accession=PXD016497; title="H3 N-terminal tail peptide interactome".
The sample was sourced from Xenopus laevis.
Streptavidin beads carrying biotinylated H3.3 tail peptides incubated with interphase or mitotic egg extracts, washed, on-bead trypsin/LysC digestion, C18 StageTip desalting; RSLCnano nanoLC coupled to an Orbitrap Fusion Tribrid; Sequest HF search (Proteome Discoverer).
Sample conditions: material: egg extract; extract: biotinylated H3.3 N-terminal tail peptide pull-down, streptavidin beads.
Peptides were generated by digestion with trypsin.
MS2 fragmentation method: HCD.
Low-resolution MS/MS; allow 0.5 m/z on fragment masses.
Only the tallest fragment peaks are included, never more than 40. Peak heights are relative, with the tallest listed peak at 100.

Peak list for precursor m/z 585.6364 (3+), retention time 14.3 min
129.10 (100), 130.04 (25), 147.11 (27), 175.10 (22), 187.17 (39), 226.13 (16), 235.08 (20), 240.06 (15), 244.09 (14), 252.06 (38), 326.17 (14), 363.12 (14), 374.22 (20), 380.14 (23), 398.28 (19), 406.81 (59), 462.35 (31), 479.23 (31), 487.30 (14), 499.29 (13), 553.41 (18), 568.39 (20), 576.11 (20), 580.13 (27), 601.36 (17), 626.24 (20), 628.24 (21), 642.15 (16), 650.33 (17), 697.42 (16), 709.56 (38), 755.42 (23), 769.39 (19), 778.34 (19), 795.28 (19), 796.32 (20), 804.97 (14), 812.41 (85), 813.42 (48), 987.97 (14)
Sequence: NHQVFSTEPNNLKAR
How sure: confident, 99%
Also possible: none
Modified residues: none; Calculated monoisotopic mass: 1753.8860 Da; Matched intensity: 51%; Cleavages seen: 10 of 14; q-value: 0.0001; Stretches of unproven order: N1-H2, S6-E8, P9-N10
Marked peaks:
129.10 100 ?
130.04 25 ?
147.11 27 ?
175.10 22 y1+
187.17 39 ?
226.13 16 ?
235.08 20 b2-NH3+
240.06 15 b4++
244.09 14 y4++
252.06 38 b2+
326.17 14 ?
363.12 14 b3-NH3+
374.22 20 y3+
380.14 23 b3+
398.28 19 ?
406.81 59 y7++
462.35 31 y8-H2O++
479.23 31 b4+
487.30 14 y4+
499.29 13 ?
553.41 18 ?
568.39 20 ?
576.11 20 ?
580.13 27 ?
601.36 17 y5+
626.24 20 b5+
628.24 21 ?
642.15 16 ?
650.33 17 ?
697.42 16 y6-H2O+
709.56 38 ?
755.42 23 b13++
769.39 19 ?
778.34 19 ?
795.28 19 ?
796.32 20 b7-H2O+
804.97 14 ?
812.41 85 y7+
813.42 48 y7+ isotope
987.97 14 ?